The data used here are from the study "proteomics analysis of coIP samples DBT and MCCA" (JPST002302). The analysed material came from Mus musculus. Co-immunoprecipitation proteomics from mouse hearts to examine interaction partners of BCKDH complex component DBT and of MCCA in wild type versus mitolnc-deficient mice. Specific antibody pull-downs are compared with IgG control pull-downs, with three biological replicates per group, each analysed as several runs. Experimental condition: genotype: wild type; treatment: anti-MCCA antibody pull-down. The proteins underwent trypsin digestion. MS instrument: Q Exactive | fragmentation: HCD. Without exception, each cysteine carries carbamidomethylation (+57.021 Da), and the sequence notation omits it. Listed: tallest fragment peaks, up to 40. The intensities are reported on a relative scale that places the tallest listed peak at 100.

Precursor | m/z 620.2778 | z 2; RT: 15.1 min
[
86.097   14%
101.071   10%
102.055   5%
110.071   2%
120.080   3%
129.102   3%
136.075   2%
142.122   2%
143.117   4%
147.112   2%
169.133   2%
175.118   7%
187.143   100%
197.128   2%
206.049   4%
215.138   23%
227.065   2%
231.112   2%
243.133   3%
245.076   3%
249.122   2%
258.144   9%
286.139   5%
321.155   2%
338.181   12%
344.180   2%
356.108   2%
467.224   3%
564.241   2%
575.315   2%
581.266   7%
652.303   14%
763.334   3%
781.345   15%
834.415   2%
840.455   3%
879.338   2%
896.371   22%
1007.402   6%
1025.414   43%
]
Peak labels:
* 86.097 = L/I immonium
* 102.055 = E immonium
* 136.075 = Y immonium
* 175.118 = y1
* 187.143 = a2
* 197.128 = b2-H2O
* 215.138 = b2
* 227.065 = internal ED-H2O
* 243.133 = internal LE
* 245.076 = internal ED
* 321.155 = y2-NH3
* 338.181 = y2
* 344.180 = b3
* 467.224 = y3
* 564.241 = y4-NH3
* 581.266 = y4
* 652.303 = y5
* 763.334 = y6-H2O
* 781.345 = y6
* 879.338 = y7-NH3
* 896.371 = y7
* 1007.402 = y8-H2O
* 1025.414 = y8
Possible identities:
- TLEDQ(deam)ANEYR - confident
Modified residues: deamidation on Q5
Error: -0.4 ppm
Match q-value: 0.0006
Measured neutral mass: 1238.541 Da
Order not fixed by the main ion series: T1-L2